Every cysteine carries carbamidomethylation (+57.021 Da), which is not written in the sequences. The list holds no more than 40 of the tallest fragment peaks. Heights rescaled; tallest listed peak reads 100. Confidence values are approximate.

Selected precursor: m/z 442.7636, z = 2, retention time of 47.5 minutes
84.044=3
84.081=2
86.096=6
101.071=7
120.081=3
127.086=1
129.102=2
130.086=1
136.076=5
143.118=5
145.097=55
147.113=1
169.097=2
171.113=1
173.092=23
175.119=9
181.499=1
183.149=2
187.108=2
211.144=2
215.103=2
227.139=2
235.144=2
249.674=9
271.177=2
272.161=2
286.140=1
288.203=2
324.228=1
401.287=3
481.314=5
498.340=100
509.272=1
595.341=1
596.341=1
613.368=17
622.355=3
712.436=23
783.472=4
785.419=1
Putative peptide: TAVN[Deamidated]PLLR (99%)
Mods: deamidation on N4 | Elemental formula: C39H69N11O12 | Theoretical neutral mass: 883.5127 Da | Explained intensity: 88% | From protein: Photosystem I reaction center subunit XI, chloroplastic (KIW84_033432, A0A9D4XXL8) | Protein's organism: Pisum sativum | Order not shown by the fragments: none
Annotated peaks: 498.340 is y(4) | 145.097 is a(2) | 173.092 is b(2) | 712.436 is y(6) | 613.368 is y(5) | 175.119 is y(1) | 249.674 is y(4)++ | 86.096 is immonium L/I | 481.314 is y(4)-NH3 | 143.118 is internal-AV-CO | 783.472 is y(7) | 401.287 is y(3) | 288.203 is y(2) | 271.177 is y(2)-NH3 | 215.103 is internal-VN[Deamidated] | 211.144 is internal-PL | 183.149 is internal-PL-CO | 187.108 is internal-VN[Deamidated]-CO | 272.161 is b(3) | 596.341 is y(5)-NH3 | 286.140 is internal-AVN[Deamidated] | 324.228 is internal-PLL | 171.113 is internal-AV

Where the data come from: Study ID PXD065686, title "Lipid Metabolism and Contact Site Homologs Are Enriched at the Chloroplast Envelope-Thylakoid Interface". Taxonomy: Lathyrus oleraceus. Conditions of this sample: material: chloroplast membrane fraction; extract: sucrose gradient membrane fraction, in-gel tryptic digest. Proteins were proteolysed with trypsin. Acquired on Orbitrap Eclipse.